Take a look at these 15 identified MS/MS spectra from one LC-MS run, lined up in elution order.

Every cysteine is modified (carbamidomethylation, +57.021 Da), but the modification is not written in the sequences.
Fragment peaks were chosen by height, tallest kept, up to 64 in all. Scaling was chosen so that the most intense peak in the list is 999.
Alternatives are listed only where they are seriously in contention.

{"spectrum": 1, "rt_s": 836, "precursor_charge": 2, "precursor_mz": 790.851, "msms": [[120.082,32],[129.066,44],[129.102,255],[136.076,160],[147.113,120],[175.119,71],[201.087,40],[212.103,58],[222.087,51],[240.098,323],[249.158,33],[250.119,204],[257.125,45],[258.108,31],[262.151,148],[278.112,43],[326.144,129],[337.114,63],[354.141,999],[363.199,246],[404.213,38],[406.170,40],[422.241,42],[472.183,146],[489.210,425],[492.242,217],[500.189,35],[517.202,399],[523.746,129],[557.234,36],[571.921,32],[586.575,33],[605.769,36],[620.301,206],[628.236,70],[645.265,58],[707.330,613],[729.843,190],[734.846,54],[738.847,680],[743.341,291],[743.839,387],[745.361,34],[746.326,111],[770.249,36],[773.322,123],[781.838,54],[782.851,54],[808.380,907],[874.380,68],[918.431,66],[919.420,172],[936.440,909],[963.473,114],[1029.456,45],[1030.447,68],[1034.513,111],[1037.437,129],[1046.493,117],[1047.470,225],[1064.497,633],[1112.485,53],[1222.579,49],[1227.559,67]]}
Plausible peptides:
1. [Gln->pyro-Glu]-QQNYQQTSQETSR, 99%
Mods: cyclisation to pyroglutamate on the N-terminus | Share of listed intensity explained: 71% | Protein: Retinoic acid-induced protein 1 (RAI1, Q7Z5J4) | Organism: Homo sapiens | Precursor neutral mass: 1579.687 Da
Fragment annotation: immonium Y = 136.076, y1 = 175.119, a2 = 212.103, b2-H2O = 222.087, b2 = 240.098, int(NY-CO) = 250.119, int(QQ) = 257.125, int(QE) = 258.108, y2 = 262.151, int(NY) = 278.112, a3 = 326.144, b3-NH3 = 337.114, b3 = 354.141, y3 = 363.199, int(QNY) = 406.170, a4 = 489.210, y4 = 492.242, b4 = 517.202, y9-H2O^2+ = 523.746, y10-NH3^2+ = 605.769, y5 = 620.301, b5-NH3 = 628.236, b5 = 645.265, y6 = 707.330, b6 = 773.322, p-H2O^2+ = 781.838, y7 = 808.380, y8-H2O = 918.431, y8-NH3 = 919.420, y8 = 936.440, y9-H2O = 1046.493, y9-NH3 = 1047.470, y9 = 1064.497, y10 = 1227.559

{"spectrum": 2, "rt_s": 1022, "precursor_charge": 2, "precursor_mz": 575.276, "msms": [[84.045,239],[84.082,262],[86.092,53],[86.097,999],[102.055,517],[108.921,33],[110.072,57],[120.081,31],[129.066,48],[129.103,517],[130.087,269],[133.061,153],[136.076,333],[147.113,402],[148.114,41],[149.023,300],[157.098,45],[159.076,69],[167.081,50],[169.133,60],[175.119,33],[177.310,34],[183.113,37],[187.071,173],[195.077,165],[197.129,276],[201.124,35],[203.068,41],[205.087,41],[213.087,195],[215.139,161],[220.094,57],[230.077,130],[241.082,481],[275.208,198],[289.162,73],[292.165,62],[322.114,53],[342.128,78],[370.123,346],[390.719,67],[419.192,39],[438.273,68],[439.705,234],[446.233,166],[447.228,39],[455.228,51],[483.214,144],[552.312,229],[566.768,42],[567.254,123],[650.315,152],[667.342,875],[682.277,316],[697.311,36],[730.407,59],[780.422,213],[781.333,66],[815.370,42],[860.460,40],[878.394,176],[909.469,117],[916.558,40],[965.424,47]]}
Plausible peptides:
1. [Gln->pyro-Glu]-QEEIDNYKK, 99%
Mods: cyclisation to pyroglutamate on the N-terminus | Share of listed intensity explained: 68% | Protein: ELKS/Rab6-interacting/CAST family member 1 (ERC1, Q8IUD2) | Organism: Homo sapiens | Precursor neutral mass: 1148.537 Da
Fragment annotation: a1 = 84.045, immonium K-NH3 = 84.082, immonium L/I = 86.097, immonium E = 102.055, y1-H2O = 129.103, y1-NH3 = 130.087, immonium Y = 136.076, y1 = 147.113, y1 M+1 = 148.114, a2 = 213.087, int(DN) = 230.077, b2 = 241.082, y2 = 275.208, int(YK) = 292.165, a3 = 342.128, b3 = 370.123, y6^2+ = 390.719, y3 = 438.273, y7-H2O^2+ = 446.233, b4 = 483.214, y4 = 552.312, p-NH3^2+ = 566.768, y5-NH3 = 650.315, y5 = 667.342, y6 = 780.422, y7 = 909.469

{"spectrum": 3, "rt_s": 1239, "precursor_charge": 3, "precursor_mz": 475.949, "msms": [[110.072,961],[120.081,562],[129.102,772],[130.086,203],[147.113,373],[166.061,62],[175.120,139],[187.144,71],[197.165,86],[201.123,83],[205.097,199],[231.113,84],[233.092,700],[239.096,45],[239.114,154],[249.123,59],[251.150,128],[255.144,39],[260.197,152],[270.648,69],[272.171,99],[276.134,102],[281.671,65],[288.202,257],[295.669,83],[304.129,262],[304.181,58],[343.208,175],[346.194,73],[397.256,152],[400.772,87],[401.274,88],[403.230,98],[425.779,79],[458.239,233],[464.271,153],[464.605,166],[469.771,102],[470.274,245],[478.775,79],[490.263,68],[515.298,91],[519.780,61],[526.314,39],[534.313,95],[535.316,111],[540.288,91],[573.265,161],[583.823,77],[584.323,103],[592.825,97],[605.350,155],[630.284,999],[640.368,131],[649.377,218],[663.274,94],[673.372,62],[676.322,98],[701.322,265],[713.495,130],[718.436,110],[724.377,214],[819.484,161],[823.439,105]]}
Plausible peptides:
1. KLDIHTLAHHLK, 99%
Mods: none | Share of listed intensity explained: 41% | Protein: GTPase-activating protein and VPS9 domain-containing protein 1 (GAPVD1, Q14C86) | Organism: Homo sapiens | Precursor neutral mass: 1424.825 Da
Fragment annotation: immonium H = 110.072, y1-H2O = 129.102, y1-NH3 = 130.086, y1 = 147.113, y2 = 260.197, b5-NH3^2+ = 295.669, b5^2+ = 304.181, b6-NH3^2+ = 346.194, y3 = 397.256, y8-H2O^2+ = 469.771, p-NH3^3+ = 470.274, y8^2+ = 478.775, b9^2+ = 515.298, y9-H2O^2+ = 526.314, y4 = 534.313, y9^2+ = 535.316, b10^2+ = 583.823, y10-NH3^2+ = 584.323, y10^2+ = 592.825, y5 = 605.350, b11^2+ = 640.368, y11^2+ = 649.377, y6 = 718.436, y7 = 819.484

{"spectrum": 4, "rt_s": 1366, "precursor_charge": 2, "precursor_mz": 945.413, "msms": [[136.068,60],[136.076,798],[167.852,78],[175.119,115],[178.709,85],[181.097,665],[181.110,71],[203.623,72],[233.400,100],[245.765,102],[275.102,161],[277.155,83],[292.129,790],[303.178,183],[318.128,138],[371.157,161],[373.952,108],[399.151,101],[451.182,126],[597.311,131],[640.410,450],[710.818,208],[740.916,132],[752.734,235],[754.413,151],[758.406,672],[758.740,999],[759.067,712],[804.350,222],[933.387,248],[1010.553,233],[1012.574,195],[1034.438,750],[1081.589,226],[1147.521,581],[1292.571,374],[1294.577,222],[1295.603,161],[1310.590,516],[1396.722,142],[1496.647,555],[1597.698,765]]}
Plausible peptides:
1. YQTGEYLTEQEDEQR via the M+1 peak, 90%
Mods: none | Share of listed intensity explained: 49% | Protein: BCL-6 corepressor-like protein 1 (BCORL1, Q5H9F3) | Organism: Homo sapiens | Precursor neutral mass: 1888.811 Da (M+1 peak)
Fragment annotation: immonium Y = 136.076, y1 = 175.119, b2-NH3 = 275.102, int(YL) = 277.155, b2 = 292.129, y2 = 303.178, int(TGEY) = 451.182, y6 = 804.350, y7 = 933.387, y8 = 1034.438, y9 = 1147.521, y10-H2O = 1292.571, y10 = 1310.590, y12 = 1496.647, y13 = 1597.698

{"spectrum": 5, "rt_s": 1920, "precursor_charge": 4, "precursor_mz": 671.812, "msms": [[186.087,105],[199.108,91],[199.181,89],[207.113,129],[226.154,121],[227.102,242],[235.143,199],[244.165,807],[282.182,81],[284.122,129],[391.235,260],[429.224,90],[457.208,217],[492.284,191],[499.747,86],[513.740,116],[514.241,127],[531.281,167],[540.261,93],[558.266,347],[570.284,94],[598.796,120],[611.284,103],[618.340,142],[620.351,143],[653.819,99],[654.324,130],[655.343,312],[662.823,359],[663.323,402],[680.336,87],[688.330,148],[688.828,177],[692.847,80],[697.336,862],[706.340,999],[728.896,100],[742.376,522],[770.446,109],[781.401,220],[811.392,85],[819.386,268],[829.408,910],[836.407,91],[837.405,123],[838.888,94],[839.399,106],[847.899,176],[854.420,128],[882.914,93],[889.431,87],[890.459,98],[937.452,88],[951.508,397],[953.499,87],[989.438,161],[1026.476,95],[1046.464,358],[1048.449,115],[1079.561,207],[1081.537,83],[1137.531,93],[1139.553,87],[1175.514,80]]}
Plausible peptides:
1. ATFHTPFSHLGQSPEGCSSYTFPK via the M+1 peak, 90%
Mods: only the fixed ones | Share of listed intensity explained: 68% | Protein: Enoyl-CoA delta isomerase 2 (ECI2, O75521) | Organism: Homo sapiens | Precursor neutral mass: 2683.219 Da (M+1 peak)
Fragment annotation: int(GQ) = 186.087, int(TP) = 199.108, y2-H2O = 226.154, int(PE) = 227.102, y2 = 244.165, int(PEG) = 284.122, y3 = 391.235, y4 = 492.284, b9^2+ = 513.740, b9^2+ M+1 = 514.241, b5-H2O = 540.261, b5 = 558.266, b10^2+ = 570.284, b11^2+ = 598.796, b12-H2O^2+ = 653.819, b12-H2O^2+ M+1 = 654.324, y5 = 655.343, b12^2+ = 662.823, b12^2+ M+1 = 663.323, b13-H2O^2+ = 697.336, b13^2+ = 706.340, y6 = 742.376, y7-H2O = 811.392, b15^2+ = 819.386, y7 = 829.408, b16-H2O^2+ = 838.888, b16^2+ = 847.899, y8 = 989.438, b9 = 1026.476, y9 = 1046.464, b10 = 1139.553, y10 = 1175.514

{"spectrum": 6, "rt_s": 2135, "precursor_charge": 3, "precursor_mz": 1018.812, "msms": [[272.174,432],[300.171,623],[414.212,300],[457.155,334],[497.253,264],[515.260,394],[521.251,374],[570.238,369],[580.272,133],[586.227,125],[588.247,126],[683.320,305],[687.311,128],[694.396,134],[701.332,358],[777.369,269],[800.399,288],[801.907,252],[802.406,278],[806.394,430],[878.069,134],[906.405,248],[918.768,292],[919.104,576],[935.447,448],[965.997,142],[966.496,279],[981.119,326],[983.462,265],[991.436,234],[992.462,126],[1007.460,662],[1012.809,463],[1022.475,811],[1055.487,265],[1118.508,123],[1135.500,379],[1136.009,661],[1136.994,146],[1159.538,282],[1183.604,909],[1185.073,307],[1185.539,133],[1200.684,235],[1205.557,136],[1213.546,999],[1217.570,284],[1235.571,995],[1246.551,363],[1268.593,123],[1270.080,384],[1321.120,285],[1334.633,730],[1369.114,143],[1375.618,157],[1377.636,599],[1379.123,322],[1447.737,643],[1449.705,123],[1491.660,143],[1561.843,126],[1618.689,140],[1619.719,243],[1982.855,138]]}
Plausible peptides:
1. LWNTLGVCKYTVQDESHSEWVSCVR via the M+1 peak, 90%
Mods: only the fixed ones | Share of listed intensity explained: 48% | Protein: Small ribosomal subunit protein RACK1 (RACK1, P63244) | Organism: Homo sapiens | Precursor neutral mass: 3053.414 Da (M+1 peak)
Fragment annotation: a2 = 272.174, b2 = 300.171, b3 = 414.212, b4-H2O = 497.253, b4 = 515.260, y4 = 521.251, y9^2+ = 580.272, y6 = 806.394, y7 = 935.447, y16^2+ = 991.436, b17-H2O^2+ = 1007.460, p-NH3^3+ = 1012.809, y8 = 1022.475, y17^2+ = 1055.487, y18^2+ = 1135.500, y18^2+ M+1 = 1136.009, y9 = 1159.538, y20^2+ = 1213.546, b20^2+ = 1217.570, y10 = 1246.551, y21^2+ = 1270.080, y23-NH3^2+ = 1369.114, y11 = 1375.618, y23^2+ = 1377.636, y13 = 1618.689
Likely interfering peptide: EDETLLVVETEAENTSQK, 2+, precursor 1017.99. Ions: b5 = 588.247, b6 = 701.332, y7 = 777.369, b7 = 800.399, y11 = 1235.571, y13 = 1447.737

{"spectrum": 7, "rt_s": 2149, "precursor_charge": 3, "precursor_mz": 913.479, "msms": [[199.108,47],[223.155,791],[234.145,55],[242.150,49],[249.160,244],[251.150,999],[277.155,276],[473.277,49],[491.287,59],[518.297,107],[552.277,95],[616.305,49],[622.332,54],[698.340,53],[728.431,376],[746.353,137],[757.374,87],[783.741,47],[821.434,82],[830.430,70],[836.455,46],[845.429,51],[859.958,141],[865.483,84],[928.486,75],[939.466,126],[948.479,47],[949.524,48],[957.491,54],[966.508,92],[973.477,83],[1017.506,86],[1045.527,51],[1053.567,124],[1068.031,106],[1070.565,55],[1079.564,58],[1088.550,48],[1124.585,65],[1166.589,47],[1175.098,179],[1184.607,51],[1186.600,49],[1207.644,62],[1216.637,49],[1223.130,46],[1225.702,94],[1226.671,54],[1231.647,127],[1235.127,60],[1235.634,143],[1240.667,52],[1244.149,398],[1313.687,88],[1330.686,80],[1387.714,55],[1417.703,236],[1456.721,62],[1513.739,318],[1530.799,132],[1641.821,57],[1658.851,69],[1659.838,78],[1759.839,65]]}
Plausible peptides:
1. HLPTISSETLQLSNYSTHPIGNLSK via the M+1 peak, 90%
Mods: none | Share of listed intensity explained: 61% | Protein: Mediator of RNA polymerase II transcription subunit 14 (MED14, O60244) | Organism: Homo sapiens | Precursor neutral mass: 2737.415 Da (M+1 peak)
Fragment annotation: int(PT) = 199.108, a2 = 223.155, y2 = 234.145, int(LQ) = 242.150, b2 = 251.150, y5 = 518.297, y7 = 728.431, y14-NH3^2+ = 757.374, y8 = 865.483, y17-NH3^2+ = 928.486, b9-H2O = 948.479, y9-NH3 = 949.524, b9 = 966.508, b19-NH3^2+ = 1045.527, y10 = 1053.567, b10 = 1079.564, y20^2+ = 1088.550, y22-H2O^2+ = 1186.600, b11 = 1207.644, y11 = 1216.637, y23-H2O^2+ = 1235.127, y23-NH3^2+ = 1235.634, y23^2+ = 1244.149, y12 = 1330.686, y13 = 1417.703, y14-NH3 = 1513.739, y14 = 1530.799, y15-NH3 = 1641.821, y15 = 1658.851

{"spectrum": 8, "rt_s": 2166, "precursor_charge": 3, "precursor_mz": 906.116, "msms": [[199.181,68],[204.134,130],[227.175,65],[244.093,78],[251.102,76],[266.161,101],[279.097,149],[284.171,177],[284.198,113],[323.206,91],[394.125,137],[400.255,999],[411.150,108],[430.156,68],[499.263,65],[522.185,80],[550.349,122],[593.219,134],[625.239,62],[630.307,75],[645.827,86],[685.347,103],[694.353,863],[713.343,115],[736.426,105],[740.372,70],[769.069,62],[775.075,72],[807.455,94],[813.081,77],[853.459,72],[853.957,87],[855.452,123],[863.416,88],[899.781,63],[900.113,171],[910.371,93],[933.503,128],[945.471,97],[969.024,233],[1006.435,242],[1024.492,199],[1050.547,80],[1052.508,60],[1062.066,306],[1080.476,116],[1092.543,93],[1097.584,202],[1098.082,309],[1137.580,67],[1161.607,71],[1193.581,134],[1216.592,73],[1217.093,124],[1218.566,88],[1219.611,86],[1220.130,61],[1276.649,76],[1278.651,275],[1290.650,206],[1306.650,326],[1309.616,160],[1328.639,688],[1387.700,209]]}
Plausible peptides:
1. YDDQAWARPPKPPTFGEFLSQHK via the M+1 peak, 90%
Mods: none | Share of listed intensity explained: 60% | Protein: Coiled-coil domain-containing protein 9 (CCDC9, Q9Y3X0) | Organism: Homo sapiens | Precursor neutral mass: 2715.326 Da (M+1 peak)
Fragment annotation: int(DQ) = 244.093, a2 = 251.102, y2-H2O = 266.161, b2 = 279.097, y2 = 284.171, int(PPK) = 323.206, b3 = 394.125, int(DDQA) = 430.156, y4 = 499.263, b4 = 522.185, b5 = 593.219, y11^2+ = 645.827, y12-H2O^2+ = 685.347, y12^2+ = 694.353, b12^2+ = 713.343, y21^3+ = 813.081, y15^2+ = 855.452, p-H2O^3+ = 899.781, p-NH3^3+ = 900.113, y16^2+ = 933.503, y8 = 945.471, y17^2+ = 969.024, b8 = 1006.435, b18^2+ = 1052.508, y18^2+ = 1062.066, y9 = 1092.543, y19^2+ = 1097.584, y19^2+ M+1 = 1098.082, y20^2+ = 1161.607, y10 = 1193.581, b21^2+ = 1216.592, b21^2+ M+1 = 1217.093, y22^2+ = 1276.649, y11 = 1290.650, b11 = 1328.639, y12 = 1387.700

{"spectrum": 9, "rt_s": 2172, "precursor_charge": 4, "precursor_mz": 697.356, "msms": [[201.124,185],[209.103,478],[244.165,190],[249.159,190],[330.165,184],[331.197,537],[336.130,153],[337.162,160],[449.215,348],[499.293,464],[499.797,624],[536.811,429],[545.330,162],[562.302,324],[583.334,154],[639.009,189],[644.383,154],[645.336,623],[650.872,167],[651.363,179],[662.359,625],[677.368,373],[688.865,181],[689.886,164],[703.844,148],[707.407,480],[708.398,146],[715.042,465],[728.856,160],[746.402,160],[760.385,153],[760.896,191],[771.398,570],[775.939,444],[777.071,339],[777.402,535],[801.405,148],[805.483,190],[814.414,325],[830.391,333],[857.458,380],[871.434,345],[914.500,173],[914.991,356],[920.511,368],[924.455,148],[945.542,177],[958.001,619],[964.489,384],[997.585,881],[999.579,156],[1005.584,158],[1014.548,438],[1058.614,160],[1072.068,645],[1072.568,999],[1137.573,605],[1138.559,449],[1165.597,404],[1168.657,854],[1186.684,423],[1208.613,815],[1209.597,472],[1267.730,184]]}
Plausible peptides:
1. GVDGQWDLSNYHLLDLGRPHHSIR via the M+1 peak, 90%
Mods: none | Share of listed intensity explained: 31% | Protein: C-Jun-amino-terminal kinase-interacting protein 4 (SPAG9, O60271) | Organism: Homo sapiens | Precursor neutral mass: 2785.395 Da (M+1 peak)
Fragment annotation: y9^2+ = 536.811, y16^3+ = 639.009, y11^2+ = 650.872, y12^2+ = 707.407, y18^3+ = 715.042, y6 = 746.402, y13^2+ = 775.939, y19^3+ = 777.071, y19^3+ M+1 = 777.402, y14^2+ = 857.458, y15^2+ = 914.500, y16^2+ = 958.001, y17^2+ = 1014.548, y18^2+ = 1072.068, y18^2+ M+1 = 1072.568, b20^2+ = 1137.573

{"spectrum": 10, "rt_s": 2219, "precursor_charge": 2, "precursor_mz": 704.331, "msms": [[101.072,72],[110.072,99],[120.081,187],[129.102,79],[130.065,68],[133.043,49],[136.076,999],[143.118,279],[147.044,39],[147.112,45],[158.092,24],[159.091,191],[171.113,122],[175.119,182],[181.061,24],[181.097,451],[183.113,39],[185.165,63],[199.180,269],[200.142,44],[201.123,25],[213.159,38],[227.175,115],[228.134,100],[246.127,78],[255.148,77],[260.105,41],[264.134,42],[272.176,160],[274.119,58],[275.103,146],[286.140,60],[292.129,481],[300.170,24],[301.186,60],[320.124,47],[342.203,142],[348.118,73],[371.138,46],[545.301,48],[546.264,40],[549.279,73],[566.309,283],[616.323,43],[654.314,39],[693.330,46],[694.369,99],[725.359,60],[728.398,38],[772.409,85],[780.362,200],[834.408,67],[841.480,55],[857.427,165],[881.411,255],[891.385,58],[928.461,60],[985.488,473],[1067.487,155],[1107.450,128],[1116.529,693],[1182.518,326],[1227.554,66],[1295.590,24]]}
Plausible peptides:
1. YQMGAYQPFFR, 99%
Mods: none | Share of listed intensity explained: 48% | Protein: Neutral alpha-glucosidase AB (GANAB, Q14697) | Organism: Homo sapiens | Precursor neutral mass: 1406.647 Da
Fragment annotation: immonium Q = 101.072, immonium F = 120.081, immonium Y = 136.076, y1-NH3 = 158.092, y1 = 175.119, int(QM) = 260.105, a2 = 264.134, b2-H2O = 274.119, b2-NH3 = 275.103, b2 = 292.129, y4-NH3 = 549.279, y4 = 566.309, y5 = 694.369, y6 = 857.427, y7 = 928.461, y8 = 985.488, y9 = 1116.529, y10-NH3 = 1227.554

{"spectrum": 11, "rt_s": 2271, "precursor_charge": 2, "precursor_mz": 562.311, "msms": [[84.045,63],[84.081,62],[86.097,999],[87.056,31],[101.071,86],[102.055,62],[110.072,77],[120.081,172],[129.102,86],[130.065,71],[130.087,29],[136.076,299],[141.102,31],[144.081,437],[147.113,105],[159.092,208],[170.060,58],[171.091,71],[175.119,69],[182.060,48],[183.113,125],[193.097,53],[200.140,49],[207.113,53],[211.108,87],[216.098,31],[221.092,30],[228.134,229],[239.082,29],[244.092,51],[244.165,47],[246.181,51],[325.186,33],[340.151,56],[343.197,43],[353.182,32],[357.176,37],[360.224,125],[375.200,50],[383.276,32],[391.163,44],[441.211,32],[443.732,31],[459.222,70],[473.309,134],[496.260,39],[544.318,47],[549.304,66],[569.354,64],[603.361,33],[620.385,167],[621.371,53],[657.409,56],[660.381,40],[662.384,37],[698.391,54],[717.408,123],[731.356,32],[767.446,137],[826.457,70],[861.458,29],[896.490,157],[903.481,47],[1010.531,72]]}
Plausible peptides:
1. LNEFFLNVK, 99%
Mods: none | Share of listed intensity explained: 50% | Protein: Cysteine--tRNA ligase, cytoplasmic (CARS1, P49589) | Organism: Homo sapiens | Precursor neutral mass: 1122.607 Da
Fragment annotation: immonium E-H2O = 84.045, immonium K-NH3 = 84.081, immonium L/I = 86.097, immonium N = 87.056, immonium E = 102.055, immonium F = 120.081, y1-H2O = 129.102, y1-NH3 = 130.087, y1 = 147.113, a2 = 200.140, b2-NH3 = 211.108, int(NE-CO) = 216.098, b2 = 228.134, int(NE) = 244.092, y2 = 246.181, b3-NH3 = 340.151, y3-NH3 = 343.197, b3 = 357.176, y3 = 360.224, int(FLN) = 375.200, int(NEF) = 391.163, y4 = 473.309, y6 = 767.446, y7 = 896.490, y8 = 1010.531

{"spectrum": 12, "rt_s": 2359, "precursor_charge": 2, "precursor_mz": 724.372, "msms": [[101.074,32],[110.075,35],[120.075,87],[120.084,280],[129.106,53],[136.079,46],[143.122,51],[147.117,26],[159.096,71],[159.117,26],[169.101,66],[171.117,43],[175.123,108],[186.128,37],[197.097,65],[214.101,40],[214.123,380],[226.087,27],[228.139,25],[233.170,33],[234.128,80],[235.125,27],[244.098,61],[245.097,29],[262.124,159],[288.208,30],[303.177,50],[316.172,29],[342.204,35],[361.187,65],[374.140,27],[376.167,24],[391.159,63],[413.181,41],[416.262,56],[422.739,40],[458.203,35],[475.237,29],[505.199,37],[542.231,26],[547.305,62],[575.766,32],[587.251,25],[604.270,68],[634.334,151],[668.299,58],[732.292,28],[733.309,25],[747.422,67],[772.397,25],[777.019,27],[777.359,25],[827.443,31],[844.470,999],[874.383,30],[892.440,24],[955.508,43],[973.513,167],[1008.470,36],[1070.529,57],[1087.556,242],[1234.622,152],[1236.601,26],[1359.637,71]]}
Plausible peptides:
1. VNFNEPLSMLQR, 99%
Mods: none | Share of listed intensity explained: 48% | Precursor neutral mass: 1446.729 Da
Fragment annotation: y2 = 303.177, b3 = 361.187, int(FNE) = 391.159, y3 = 416.262, y7^2+ = 422.739, b4-NH3 = 458.203, y4 = 547.305, b5-NH3 = 587.251, b5 = 604.270, y5 = 634.334, y6 = 747.422, y7-NH3 = 827.443, y7 = 844.470, y8-H2O = 955.508, y8 = 973.513, y9-NH3 = 1070.529, y9 = 1087.556, y10 = 1234.622

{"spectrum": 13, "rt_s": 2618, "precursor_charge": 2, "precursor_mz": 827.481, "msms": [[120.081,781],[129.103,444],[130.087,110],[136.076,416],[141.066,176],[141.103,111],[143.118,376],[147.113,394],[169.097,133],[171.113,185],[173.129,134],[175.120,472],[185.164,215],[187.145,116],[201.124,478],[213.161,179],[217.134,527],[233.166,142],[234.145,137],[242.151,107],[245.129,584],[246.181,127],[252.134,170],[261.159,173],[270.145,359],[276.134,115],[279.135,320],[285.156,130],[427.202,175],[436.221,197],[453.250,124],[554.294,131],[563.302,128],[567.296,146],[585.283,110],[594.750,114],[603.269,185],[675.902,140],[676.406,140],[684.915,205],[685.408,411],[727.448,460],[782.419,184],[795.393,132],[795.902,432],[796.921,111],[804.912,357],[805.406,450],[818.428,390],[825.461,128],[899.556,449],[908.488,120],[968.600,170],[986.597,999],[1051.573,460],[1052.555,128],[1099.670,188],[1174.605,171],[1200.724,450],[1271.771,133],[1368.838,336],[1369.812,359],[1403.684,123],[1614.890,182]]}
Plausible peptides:
1. GLNPATLSGGIDVLVVK via the M+1 peak, 90%
Mods: none | Share of listed intensity explained: 33% | Protein: Phosphatidate phosphatase LPIN3 (LPIN3, Q9BQK8) | Organism: Homo sapiens | Precursor neutral mass: 1652.947 Da (M+1 peak)
Fragment annotation: y1-H2O = 129.103, y1-NH3 = 130.087, a2 = 143.118, y1 = 147.113, b2 = 171.113, y2 = 246.181, int(PAT-H2O) = 252.134, int(PAT) = 270.145, b3 = 285.156, b5-NH3 = 436.221, b5 = 453.250, b6 = 554.294, y14-H2O^2+ = 675.902, y14-NH3^2+ = 676.406, y14^2+ = 684.915, y9 = 899.556, y10 = 986.597, y11 = 1099.670, y12 = 1200.724, y13 = 1271.771

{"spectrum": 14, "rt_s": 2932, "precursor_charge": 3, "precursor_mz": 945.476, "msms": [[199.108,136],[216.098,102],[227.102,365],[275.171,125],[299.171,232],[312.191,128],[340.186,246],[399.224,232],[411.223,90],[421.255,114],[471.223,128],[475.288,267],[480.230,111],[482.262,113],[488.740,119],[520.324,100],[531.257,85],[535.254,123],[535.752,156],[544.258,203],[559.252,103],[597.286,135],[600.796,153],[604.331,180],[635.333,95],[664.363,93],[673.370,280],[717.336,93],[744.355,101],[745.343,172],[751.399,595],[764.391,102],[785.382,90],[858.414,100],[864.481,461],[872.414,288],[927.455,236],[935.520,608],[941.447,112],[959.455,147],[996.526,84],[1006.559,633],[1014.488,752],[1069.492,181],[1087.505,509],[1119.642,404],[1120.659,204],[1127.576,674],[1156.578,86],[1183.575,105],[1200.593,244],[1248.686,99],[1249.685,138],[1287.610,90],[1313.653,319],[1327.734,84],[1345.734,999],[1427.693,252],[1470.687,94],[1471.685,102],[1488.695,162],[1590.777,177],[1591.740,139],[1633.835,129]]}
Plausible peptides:
1. [Acetyl]-PIMADFSSQIRSNPELAALFESIQK, 90%
Mods: acetylation on the N-terminus | Share of listed intensity explained: 40% | Protein: Cullin-associated NEDD8-dissociated protein 2 (CAND2, O75155) | Organism: Homo sapiens | Precursor neutral mass: 2833.406 Da
Fragment annotation: y2 = 275.171, int(PEL) = 340.186, int(PELA) = 411.223, y4 = 475.288, int(PELAA) = 482.262, y5 = 604.331, y12-H2O^2+ = 664.363, y12^2+ = 673.370, b6 = 717.336, y6 = 751.399, b15^2+ = 858.414, y7 = 864.481, y8 = 935.520, y9 = 1006.559, y10 = 1119.642, y11 = 1248.686, y11 M+1 = 1249.685, y12-H2O = 1327.734, y12 = 1345.734

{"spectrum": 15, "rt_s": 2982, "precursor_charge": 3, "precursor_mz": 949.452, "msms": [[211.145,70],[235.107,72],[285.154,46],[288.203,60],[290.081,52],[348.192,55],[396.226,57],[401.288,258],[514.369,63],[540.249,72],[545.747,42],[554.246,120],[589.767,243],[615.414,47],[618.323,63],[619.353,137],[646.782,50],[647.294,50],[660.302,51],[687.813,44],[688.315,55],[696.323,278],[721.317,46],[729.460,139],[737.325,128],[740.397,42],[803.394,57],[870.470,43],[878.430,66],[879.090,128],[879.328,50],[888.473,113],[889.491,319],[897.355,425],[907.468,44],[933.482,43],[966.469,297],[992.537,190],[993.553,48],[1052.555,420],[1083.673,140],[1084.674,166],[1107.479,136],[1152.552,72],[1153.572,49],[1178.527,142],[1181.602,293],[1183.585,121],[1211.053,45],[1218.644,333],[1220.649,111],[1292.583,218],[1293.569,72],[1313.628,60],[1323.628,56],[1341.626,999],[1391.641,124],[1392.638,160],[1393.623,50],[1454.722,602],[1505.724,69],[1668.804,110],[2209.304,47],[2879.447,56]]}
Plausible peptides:
1. EIHDQNCPLANVICEYCNTILIR via the M+1 peak, 90%
Mods: only the fixed ones | Share of listed intensity explained: 64% | Protein: TNF receptor-associated factor 6 (TRAF6, Q9Y4K3) | Organism: Homo sapiens | Precursor neutral mass: 2845.334 Da (M+1 peak)
Fragment annotation: int(PL) = 211.145, int(ANV) = 285.154, y2 = 288.203, int(CE) = 290.081, int(PLAN) = 396.226, y3 = 401.288, y4 = 514.369, b9^2+ = 554.246, b10^2+ = 589.767, y5 = 615.414, b11^2+ = 646.782, b12-NH3^2+ = 687.813, b12-NH3^2+ M+1 = 688.315, b12^2+ = 696.323, y6 = 729.460, b6 = 737.325, b7-H2O = 879.328, y7 = 889.491, b7 = 897.355, y8 = 1052.555, b9 = 1107.479, b10 = 1178.527, y9 = 1181.602, b11 = 1292.583, y10-H2O = 1323.628, y10 = 1341.626, b12 = 1391.641, b12 M+1 = 1392.638, y11 = 1454.722

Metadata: Taxon: Homo sapiens. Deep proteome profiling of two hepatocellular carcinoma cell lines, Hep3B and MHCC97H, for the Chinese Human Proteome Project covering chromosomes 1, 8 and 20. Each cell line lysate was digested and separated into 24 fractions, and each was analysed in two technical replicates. The sample: run type: fraction series; strain: MHCC97H; material: cells; health: hepatocellular carcinoma; method: Q Exactive, data-dependent LC-MS/MS; fraction: fraction 14. Fragmentation technique: HCD.